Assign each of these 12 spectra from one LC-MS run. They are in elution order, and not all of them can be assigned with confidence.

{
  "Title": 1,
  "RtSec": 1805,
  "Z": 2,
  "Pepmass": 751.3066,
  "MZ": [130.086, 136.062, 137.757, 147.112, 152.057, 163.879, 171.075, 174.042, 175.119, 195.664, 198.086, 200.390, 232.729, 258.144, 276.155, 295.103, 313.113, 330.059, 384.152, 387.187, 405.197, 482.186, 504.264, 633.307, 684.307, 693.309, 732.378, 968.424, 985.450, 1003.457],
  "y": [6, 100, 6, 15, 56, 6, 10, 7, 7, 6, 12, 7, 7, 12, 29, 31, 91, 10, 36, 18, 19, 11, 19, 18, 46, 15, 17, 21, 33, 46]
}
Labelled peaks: 147.11: y1 +K; 276.16: y2 +E; 405.20: y3 +E; 504.26: y4 +V; 633.31: y5 +E; 732.38: y6 +V; 130.09: y1-17; 258.14: y2-18; 387.19: y3-18; 1003.46: y9-98; 198.09: b2-18; 313.11: b3-17; 384.15: b4-17
Candidate peptides:
1) QSNASS(ph)DVEVEEK, probability 65%
2) QSNAS(ph)SDVEVEEK, probability 35%
The fragments leave the site open.
Taxon: Homo sapiens

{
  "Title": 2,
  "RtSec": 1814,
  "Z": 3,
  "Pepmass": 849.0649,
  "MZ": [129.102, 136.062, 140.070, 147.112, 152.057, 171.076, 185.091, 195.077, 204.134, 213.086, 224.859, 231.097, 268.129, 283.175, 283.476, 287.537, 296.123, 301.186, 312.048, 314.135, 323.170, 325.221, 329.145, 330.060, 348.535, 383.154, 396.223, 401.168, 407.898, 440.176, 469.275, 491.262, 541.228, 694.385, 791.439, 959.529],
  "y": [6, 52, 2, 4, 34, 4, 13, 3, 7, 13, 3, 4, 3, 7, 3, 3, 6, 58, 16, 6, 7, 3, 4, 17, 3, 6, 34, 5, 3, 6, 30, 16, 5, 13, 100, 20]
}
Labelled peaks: 147.11: y1 +K; 204.13: y2 +G; 301.19: y3 +P; 469.28: y5 +PA; 694.39: y7 +PQ; 791.44: y8 +P; 396.22: y8^2; 959.53: y10 +PA; 231.10: b2 +ET; 129.10: y1-18; 283.18: y3-18; 213.09: b2-18; 314.14: b3-18; 401.17: b4-18; 323.17: int PPQ; 325.22: int PVK; 491.26: int PAPPQ
Candidate peptides:
1) ETTSGTSTEPVKNSS(ph)PAPPQPAPGK, probability 60%
2) ETTSGTSTEPVKNS(ph)SPAPPQPAPGK, probability 10%
3) ETTSGTS(ph)TEPVKNSSPAPPQPAPGK, probability 5%
The fragments leave the site open.

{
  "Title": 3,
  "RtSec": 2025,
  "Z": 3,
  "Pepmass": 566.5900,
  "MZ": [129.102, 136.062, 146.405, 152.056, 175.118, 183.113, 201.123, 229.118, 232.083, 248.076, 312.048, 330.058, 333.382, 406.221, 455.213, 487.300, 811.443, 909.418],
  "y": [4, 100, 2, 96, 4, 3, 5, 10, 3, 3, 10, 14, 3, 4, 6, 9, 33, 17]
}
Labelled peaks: 175.12: y1 +R; 487.30: y4 +PSK; 909.42: y8; 455.21: y8^2; 229.12: b2 +ID; 811.44: y8-98; 406.22: y8-98^2; 201.12: a2
Candidate peptides:
1) IDAGTMAEPSAS(ph)PSKR, probability 70%
2) IDAGTMAEPS(ph)ASPSKR, probability 15%
The fragments leave the site open.
Taxon: Homo sapiens

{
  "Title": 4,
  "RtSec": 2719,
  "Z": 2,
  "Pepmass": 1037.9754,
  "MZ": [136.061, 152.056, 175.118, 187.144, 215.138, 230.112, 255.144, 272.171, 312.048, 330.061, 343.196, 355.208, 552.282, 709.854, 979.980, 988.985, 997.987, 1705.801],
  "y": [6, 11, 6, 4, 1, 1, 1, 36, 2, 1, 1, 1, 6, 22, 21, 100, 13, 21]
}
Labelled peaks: 175.12: y1 +R; 272.17: y2 +P; 215.14: b2 +TL; 343.20: b3 +Q; 255.14: y2-17; 355.21: y3-98; 552.28: y9-98^2; 709.85: y12-98^2; 1705.80: b15-98; 187.14: a2; 988.99: precursor-98^2; 230.11: int QT
Candidate peptides:
1) TLQTDSIDSFETQRT(ph)PR, probability 85%
Monoisotopic mass: 2073.9368 Da
Share of listed intensity explained: 79%
Taxon: Homo sapiens
Order not shown by the fragments: T1-L2, T4-T15

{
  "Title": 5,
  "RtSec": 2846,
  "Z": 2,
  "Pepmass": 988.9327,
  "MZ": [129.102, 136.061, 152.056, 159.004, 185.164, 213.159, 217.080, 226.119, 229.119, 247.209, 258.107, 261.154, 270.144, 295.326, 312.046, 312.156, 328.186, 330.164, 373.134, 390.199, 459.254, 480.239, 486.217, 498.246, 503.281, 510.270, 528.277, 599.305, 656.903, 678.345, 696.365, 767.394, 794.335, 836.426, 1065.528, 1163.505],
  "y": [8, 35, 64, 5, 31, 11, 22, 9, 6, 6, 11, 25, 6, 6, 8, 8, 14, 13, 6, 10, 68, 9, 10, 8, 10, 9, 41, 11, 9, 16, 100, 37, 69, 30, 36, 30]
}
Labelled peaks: 261.15: y2 +NK; 459.25: y4 +PT; 794.34: y7 +PAS(ph); 213.16: b2 +VL; 328.19: b3 +D; 129.10: y1-18; 528.28: y5-98; 599.31: y6-98; 696.37: y7-98; 767.39: y8-98; 1163.51: y11-98; 498.25: b5-18; 185.16: a2; 217.08: int DT; 229.12: int LD; 312.16: int LDT-18; 330.16: int LDT
Candidate peptides:
1) VLDTSSLT(ph)QSAPAS(ph)PTNK, probability 75%
2) VLDTSSLTQS(ph)APAS(ph)PTNK, probability 10%
3) VLDTSS(ph)LTQSAPAS(ph)PTNK, probability 5%
The fragments leave the site open.
Taxon: Homo sapiens

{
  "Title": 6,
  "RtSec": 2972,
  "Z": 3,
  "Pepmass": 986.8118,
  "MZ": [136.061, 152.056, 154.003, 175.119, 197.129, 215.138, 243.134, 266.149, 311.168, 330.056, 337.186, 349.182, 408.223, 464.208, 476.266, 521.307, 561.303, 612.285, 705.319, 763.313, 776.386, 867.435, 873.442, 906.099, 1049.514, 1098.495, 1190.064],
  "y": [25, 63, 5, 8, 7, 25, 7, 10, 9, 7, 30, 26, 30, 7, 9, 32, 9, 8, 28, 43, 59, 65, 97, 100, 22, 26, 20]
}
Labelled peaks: 175.12: y1 +R; 349.18: y3 +SS; 464.21: y4 +D; 776.39: y7 +PSK; 763.31: y14^2; 1098.50: y22^2; 906.10: y28^3; 243.13: b2 +EL; 1049.51: y22-98^2; 561.30: b6-18; 215.14: a2; 266.15: int PPA; 311.17: int PAAA; 337.19: int PPAA; 408.22: int PPAAA; 521.31: int PPAAAI
Candidate peptides:
1) ELPPAAAIGATSLVAAPHSSSSS(ph)PSKDSSR, probability 35%
2) ELPPAAAIGATSLVAAPHSSS(ph)SSPSKDSSR, probability 5%
3) ELPPAAAIGATSLVAAPHS(ph)SSSSPSKDSSR, probability 5%
4) ELPPAAAIGATSLVAAPHSS(ph)SSSPSKDSSR, probability 5%
The fragments leave the site open.

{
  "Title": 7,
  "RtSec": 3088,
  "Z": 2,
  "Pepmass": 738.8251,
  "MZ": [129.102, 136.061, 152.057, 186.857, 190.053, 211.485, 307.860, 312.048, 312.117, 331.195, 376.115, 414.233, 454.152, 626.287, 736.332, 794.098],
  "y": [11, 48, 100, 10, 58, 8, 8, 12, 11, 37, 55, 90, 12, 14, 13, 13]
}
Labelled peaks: 331.20: y3 +PSK; 190.05: b1 +(ac)-M(ox); 376.12: b3 +EG; 129.10: y1-18; 414.23: y4-98; 312.12: b3-64
Candidate peptides:
1) (ac)-M(ox)EGISNFKT(ph)PSK, probability 85%
Monoisotopic mass: 1475.6367 Da
Share of listed intensity explained: 53%
Taxon: Homo sapiens
Order not shown by the fragments: E2-G3, I4-T9, P10-K12

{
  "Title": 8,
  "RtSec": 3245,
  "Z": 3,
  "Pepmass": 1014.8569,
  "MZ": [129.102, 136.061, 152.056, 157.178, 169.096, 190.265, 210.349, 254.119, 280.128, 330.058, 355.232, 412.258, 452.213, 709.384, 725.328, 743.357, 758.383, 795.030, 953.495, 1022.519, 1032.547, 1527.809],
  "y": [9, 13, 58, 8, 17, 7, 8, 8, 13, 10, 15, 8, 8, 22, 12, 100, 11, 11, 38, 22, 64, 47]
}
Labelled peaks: 743.36: y7; 953.50: y9 +PL; 758.38: y14^2; 280.13: b3 +(pyro)-QAP; 1032.55: b10; 1527.81: b15; 129.10: y1-18; 1022.52: y10-98; 709.38: y14-98^2; 169.10: int AP
Candidate peptides:
1) (pyro)-QAPAPTVIRDPPSITPAVKS(ph)PLPGPSEEK, probability 60%

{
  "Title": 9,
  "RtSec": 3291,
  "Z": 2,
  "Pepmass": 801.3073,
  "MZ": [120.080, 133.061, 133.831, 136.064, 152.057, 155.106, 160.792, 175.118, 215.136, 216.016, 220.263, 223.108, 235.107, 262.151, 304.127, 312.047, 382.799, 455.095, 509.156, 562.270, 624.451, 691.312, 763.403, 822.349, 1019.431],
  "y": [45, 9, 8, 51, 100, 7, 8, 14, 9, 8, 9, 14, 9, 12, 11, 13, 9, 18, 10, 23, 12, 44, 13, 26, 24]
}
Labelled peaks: 175.12: y1 +R; 262.15: y2 +S; 562.27: y4 +NW; 691.31: y5 +E; 822.35: y6 +M; 235.11: b2 +FS; 1019.43: y8-98; 304.13: b3-18; 120.08: imm. F
Candidate peptides:
1) FSSYS(ph)QMENWSR, probability 90%
2) FSS(ph)YSQMENWSR, probability 5%
The fragments leave the site open.
Monoisotopic mass: 1600.6018 Da
Share of listed intensity explained: 41%
Taxon: Homo sapiens
Order not shown by the fragments: F1-S2, S3-Q6, N9-W10

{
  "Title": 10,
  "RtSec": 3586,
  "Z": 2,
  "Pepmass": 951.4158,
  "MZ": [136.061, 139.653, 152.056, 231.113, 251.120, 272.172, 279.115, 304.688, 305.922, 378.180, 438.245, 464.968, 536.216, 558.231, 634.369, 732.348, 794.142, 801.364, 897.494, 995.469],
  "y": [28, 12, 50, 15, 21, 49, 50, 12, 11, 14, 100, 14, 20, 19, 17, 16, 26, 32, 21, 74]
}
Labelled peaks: 272.17: y2 +PR; 536.22: y4 +PS(ph); 732.35: y6 +PV; 279.12: b2 +MF; 378.18: b3 +V; 438.25: y4-98; 634.37: y6-98; 801.36: y7-98; 995.47: y9-98; 251.12: a2; 558.23: int PPS(ph)PV
Candidate peptides:
1) MFVSSSGLPPS(ph)PVPS(ph)PR, probability 90%
Monoisotopic mass: 1900.8196 Da
Share of listed intensity explained: 69%
Taxon: Homo sapiens
Order not shown by the fragments: M1-F2, S4-S11, P12-V13, P14-S15, P16-R17

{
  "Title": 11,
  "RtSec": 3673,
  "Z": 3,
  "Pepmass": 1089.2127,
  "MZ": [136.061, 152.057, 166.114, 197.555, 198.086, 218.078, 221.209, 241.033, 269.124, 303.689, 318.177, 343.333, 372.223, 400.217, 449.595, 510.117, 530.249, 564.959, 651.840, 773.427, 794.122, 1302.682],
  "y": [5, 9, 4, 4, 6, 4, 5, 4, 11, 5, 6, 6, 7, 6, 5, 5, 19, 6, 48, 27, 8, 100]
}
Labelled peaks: 318.18: y3 +GNK; 530.25: y5 +PD; 1302.68: y13; 651.84: y13^2; 400.22: b5; 198.09: b3-18; 269.12: b4-18; 372.22: a5
Candidate peptides:
1) AGSALPGFANS(ph)PAGSTSVVLVPPAHGTLVPDGNK, probability 35%
2) AGSALPGFANSPAGSTS(ph)VVLVPPAHGTLVPDGNK, probability 10%
3) AGSALPGFANSPAGS(ph)TSVVLVPPAHGTLVPDGNK, probability 10%
4) AGSALPGFANSPAGST(ph)SVVLVPPAHGTLVPDGNK, probability 5%
The fragments leave the site open.

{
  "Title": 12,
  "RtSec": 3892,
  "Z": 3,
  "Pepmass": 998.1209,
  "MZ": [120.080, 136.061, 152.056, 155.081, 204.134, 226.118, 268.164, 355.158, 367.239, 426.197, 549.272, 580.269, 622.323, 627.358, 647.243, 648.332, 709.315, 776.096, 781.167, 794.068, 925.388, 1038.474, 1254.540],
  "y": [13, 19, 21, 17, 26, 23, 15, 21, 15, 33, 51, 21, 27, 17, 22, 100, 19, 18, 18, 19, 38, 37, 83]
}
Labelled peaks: 204.13: y2 +GK; 580.27: y5 +NFD; 709.32: y6 +E; 355.16: y6^2; 925.39: y8 +SE; 1038.47: y9 +L; 1254.54: y11 +SE; 647.24: b6; 549.27: b6-98; 648.33: b7-98; 155.08: int PG; 226.12: int PQ; 268.16: int PGI; 426.20: int PQEA; 120.08: imm. F
Candidate peptides:
1) S(ph)PDPGIVPQEAPVGNSLSELSEENFDGK, probability 90%
Monoisotopic mass: 2991.3387 Da
Share of listed intensity explained: 77%
Taxon: Homo sapiens
Order not shown by the fragments: S1-I6, V7-L17, S18-E19, S21-E22, N24-D26, G27-K28

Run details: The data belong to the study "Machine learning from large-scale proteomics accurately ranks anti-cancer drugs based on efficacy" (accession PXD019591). The sample material stems from Homo sapiens. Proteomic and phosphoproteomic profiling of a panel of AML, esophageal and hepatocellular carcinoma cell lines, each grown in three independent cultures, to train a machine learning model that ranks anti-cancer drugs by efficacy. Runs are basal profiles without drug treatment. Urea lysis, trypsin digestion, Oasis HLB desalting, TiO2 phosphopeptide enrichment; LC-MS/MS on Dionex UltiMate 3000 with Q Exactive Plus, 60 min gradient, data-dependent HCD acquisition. Experimental condition: material: cancer cell line. Cleaved with trypsin. MS instrument: Q Exactive Plus.